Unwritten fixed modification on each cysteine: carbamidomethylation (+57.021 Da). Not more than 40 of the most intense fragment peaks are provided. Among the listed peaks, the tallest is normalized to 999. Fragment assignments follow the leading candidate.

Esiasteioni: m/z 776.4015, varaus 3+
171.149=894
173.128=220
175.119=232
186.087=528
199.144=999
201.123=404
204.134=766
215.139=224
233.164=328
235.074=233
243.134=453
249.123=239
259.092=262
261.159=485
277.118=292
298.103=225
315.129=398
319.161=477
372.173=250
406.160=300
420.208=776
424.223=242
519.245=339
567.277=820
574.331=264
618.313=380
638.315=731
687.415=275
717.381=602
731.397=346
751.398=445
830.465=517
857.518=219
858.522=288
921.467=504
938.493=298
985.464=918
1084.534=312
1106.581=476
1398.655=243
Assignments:
y2 204.13
y3 319.16
y4 420.21
y5 567.28
y6 638.32
y7 751.40
y9 985.46
y10 1084.53
y13 1398.66
b2 199.14
b6 717.38
b7 830.47
y9-CH4SO 921.47
a2 171.15
internal GQ 186.09
internal IE-CO 215.14
internal FL-CO 233.16
internal SM(ox) 235.07
internal IE 243.13
internal FT 249.12
internal EE 259.09
internal FL 261.16
internal EF 277.12
internal GQE 315.13
internal IEE 372.17
internal EEF 406.16
internal IEEF 519.25
Putative peptide: VVIEEFLVGQEVSM(ox)LAFTDGK, confident, 99%
Elemental formula: C105H167N23O34S; Precursor mass error: +2.6 ppm; Bond coverage: 12 of 20; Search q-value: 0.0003; From protein: Phosphoribosylamine--glycine ligase (purD, A3DEU8); Observed mass: 2326.183 Da; Order not fixed by the main ion series: I3-F6, G9-E11, S13-M14, G20-K21

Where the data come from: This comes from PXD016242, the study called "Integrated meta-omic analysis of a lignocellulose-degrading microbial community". The sample: organism: SEM1b microbial consortium (Ruminiclostridium thermocellum, Coprothermobacter proteolyticus, Methanothermobacter thermautotrophicus and others); material: cells from culture; medium: spruce cellulose medium; time: 18 h. The sample was digested using trypsin. Fragment spectra were generated by HCD and measured on Q Exactive.